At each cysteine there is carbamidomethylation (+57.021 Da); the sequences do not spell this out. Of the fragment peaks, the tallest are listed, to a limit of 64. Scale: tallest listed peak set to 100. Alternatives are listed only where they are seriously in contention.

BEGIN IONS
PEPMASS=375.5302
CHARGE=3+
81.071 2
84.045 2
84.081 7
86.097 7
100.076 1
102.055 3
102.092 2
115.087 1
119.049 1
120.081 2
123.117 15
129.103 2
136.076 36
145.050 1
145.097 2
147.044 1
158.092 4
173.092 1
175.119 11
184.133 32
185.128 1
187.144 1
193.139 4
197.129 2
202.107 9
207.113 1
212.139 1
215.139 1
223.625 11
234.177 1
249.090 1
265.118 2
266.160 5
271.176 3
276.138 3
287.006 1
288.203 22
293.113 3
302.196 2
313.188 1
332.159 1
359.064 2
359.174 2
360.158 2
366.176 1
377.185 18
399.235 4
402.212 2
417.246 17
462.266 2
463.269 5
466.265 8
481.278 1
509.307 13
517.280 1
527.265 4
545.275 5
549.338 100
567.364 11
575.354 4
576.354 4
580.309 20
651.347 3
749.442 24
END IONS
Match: KM[+15.9949]TPAYEIR [secure]
Theoretical neutral mass: 1123.5696 Da
Backbone bonds with an ion: 7 of 8
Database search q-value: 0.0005
From protein: ATP-dependent RNA helicase A (Dhx9, O70133)
Protein positions: 16-24
Organism: Mus musculus
Peak identities:
mz,ion
136.076,imm. Y
288.203,y2+
580.309,y4+
377.185,b3+
417.246,y3+
175.119,y1+
86.097,imm. L/I
84.081,imm. K-NH3
545.275,b5+
399.235,y3-H2O+
158.092,y1-NH3+
527.265,b5-H2O+
651.347,y5+
271.176,y2-NH3+
102.055,imm. E
276.138,b2+
84.045,imm. E-H2O
359.174,b3-H2O+
360.158,b3-NH3+
313.188,b3-CH4SO+
332.159,internal PAY
481.278,b5-CH4SO+
212.139,b2-CH4SO+
517.280,a5+

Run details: Species listed for the study: Homo sapiens and Mus musculus. Pull-down study testing whether FILIP1 and other myotube proteins bind differently to two filamin C (FLNc) fragments. His-tagged FLNc domains 1-3 and domains 18-21 on Ni-NTA beads were used as bait in lysates of differentiated mouse C2 myotubes, with empty beads as control; one gel band per lane was analysed. The peptides result from digestion with trypsin. Instrument of acquisition: Q Exactive. Charge deconvolution was applied to those fragments whose charge was readable.